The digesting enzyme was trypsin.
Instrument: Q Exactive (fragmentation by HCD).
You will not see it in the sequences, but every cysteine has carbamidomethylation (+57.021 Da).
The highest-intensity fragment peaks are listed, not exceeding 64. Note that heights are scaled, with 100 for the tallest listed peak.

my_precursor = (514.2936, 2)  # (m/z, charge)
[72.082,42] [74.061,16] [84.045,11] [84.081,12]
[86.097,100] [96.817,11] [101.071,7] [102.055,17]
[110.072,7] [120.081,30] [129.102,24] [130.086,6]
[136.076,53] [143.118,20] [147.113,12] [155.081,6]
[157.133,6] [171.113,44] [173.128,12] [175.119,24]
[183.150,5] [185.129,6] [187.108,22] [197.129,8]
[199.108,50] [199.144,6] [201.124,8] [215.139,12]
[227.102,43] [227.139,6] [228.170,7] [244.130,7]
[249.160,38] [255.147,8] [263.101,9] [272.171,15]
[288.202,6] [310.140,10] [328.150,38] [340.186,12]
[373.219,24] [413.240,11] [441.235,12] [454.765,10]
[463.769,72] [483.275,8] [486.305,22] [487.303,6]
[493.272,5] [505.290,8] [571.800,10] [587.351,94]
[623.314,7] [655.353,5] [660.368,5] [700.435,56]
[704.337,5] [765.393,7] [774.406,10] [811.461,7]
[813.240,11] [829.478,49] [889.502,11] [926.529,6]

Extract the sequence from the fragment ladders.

For precursor m/z 514.2936 and charge 2+: neutral mass 1026.573 Da.

y fragments, read from the C-terminus, starting with one water and one proton (19.018):
y1 175.119: +156.101 = R
y2 272.171: +97.052 = P
y3 373.219: +101.048 = T
y4 486.305: +113.086 = L/I
y5 587.351: +101.046 = T
y6 700.435: +113.084 = L/I
y7 829.478: +129.043 = E
y8 926.529: +97.051 = P
MH+ exceeds the last y ion by 101.05, corresponding to T

Stepping through the b ions from the N-terminus, beginning from a proton (1.007):
b2 199.108: +198.101 = possibly P + T (order not shown)
b3 328.150: +129.042 = E
b4 441.235: +113.085 = L/I

The match is the peptide TPEITLTPR. Its calculated mass is 1026.571 Da. The steps do not tell L from I, so the letters chosen there are not shown by the ladders.

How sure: 99%
Peak identities:
175.12,y1
272.17,y2
373.22,y3
486.31,y4
587.35,y5
700.44,y6
829.48,y7
926.53,y8
463.77,y8++
199.11,b2
328.15,b3
441.24,b4
255.15,y2-NH3
811.46,y7-H2O
454.77,y8-H2O++
310.14,b3-H2O
74.06,a1
171.11,a2
413.24,a4
505.29,prec-H2O++
197.13,internal-IT-H2O
215.14,internal-IT
227.10,internal-PE
340.19,internal-PEI
84.05,Imm-E-H2O
86.10,Imm-L/I
102.06,Imm-E